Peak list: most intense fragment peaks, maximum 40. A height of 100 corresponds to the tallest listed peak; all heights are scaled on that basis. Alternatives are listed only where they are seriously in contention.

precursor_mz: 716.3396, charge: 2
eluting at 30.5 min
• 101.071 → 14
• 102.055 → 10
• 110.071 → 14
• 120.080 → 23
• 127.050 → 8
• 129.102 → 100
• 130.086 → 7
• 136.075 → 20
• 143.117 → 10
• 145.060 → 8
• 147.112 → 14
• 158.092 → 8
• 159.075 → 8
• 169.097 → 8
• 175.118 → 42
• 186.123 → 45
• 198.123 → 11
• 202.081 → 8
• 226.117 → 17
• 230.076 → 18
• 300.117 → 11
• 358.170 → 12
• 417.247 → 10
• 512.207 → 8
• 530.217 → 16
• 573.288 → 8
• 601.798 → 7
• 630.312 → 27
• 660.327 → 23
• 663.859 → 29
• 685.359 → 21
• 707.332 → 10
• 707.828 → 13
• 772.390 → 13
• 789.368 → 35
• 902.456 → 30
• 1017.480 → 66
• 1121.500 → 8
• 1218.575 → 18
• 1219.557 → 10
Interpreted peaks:
m/z 175.118: y1
m/z 417.247: y3
m/z 660.327: y5
m/z 789.368: y6
m/z 902.456: y7
m/z 1017.480: y8
m/z 573.288: y9 2+
m/z 601.798: y10 2+
m/z 630.312: y11 2+
m/z 230.076: b2
m/z 530.217: b5
m/z 158.092: y1-NH3
m/z 512.207: b5-H2O
m/z 145.060: a1
m/z 202.081: a2
m/z 707.332: p-H2O 2+
m/z 707.828: p-NH3 2+
m/z 186.123: internal GK
m/z 358.170: internal GGKD
m/z 102.055: immonium E
Top hit: [Carbamidomethyl]-DGGKDIENELER - more likely than not; else D[Carbamidomethyl]GGKDIENELER - less likely
Localization is not certain.
Organism: Phaeodactylum tricornutum; Neutral mass: 1430.665 Da

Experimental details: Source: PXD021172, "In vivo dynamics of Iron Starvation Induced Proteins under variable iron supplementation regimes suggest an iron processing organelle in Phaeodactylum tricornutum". This one is from Phaeodactylum tricornutum. Experimental condition: material: cells. Proteins were cut into peptides with trypsin. Instrument of acquisition: Q Exactive Plus.